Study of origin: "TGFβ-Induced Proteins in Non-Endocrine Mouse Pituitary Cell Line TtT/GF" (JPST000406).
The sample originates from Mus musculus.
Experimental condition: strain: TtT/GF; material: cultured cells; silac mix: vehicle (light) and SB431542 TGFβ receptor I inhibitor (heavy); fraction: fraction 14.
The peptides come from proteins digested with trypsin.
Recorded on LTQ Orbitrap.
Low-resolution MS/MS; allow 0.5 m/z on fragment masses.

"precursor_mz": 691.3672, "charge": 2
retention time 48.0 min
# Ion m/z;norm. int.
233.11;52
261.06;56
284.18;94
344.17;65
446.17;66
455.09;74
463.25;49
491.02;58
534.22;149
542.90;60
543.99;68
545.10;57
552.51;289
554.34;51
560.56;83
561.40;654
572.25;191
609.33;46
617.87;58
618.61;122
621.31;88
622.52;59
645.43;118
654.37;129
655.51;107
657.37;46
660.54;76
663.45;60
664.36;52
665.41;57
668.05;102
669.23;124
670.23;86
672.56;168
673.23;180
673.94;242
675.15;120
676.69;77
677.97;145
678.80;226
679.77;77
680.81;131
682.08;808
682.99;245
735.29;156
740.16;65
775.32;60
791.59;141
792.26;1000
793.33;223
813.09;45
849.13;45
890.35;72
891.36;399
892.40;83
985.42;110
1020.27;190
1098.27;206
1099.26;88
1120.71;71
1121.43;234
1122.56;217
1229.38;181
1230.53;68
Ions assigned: 284.18 is y2 +MK[+6.0201], 534.22 is y4 +HI, 621.31 is y5 +S, 735.29 is y6 +N, 792.26 is y7 +G, 891.36 is y8 +V, 446.17 is y8^2+, 1020.27 is y9 +E, 1121.43 is y10 +T, 561.40 is y10^2+, 617.87 is y11^2+ +L, 261.06 is b2 +FL, 491.02 is b4 +TE, 985.42 is b9, 1229.38 is b11 +IM, 775.32 is y7-17, 344.17 is b3-18, 572.25 is b5-18, 233.11 is a2, 463.25 is a4, 682.08 is p-18^2+, 793.33 is y7 M+1, 892.40 is y8 M+1, 1230.53 is b11 M+1
Proposed peptides:
* FLTEVGNSHIMK[+6.0201] (confident)
Modifications: a heavy SILAC label on K12
Precursor mass error: +2.3 ppm
Share of listed intensity explained: 53%
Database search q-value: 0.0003
Protein: Dual E2 ubiquitin-conjugating enzyme/E3 ubiquitin-protein ligase BIRC6 (Birc6, O88738)
Position in protein: 3712-3723
Protein's organism: Mus musculus
Neutral mass: 1380.720 Da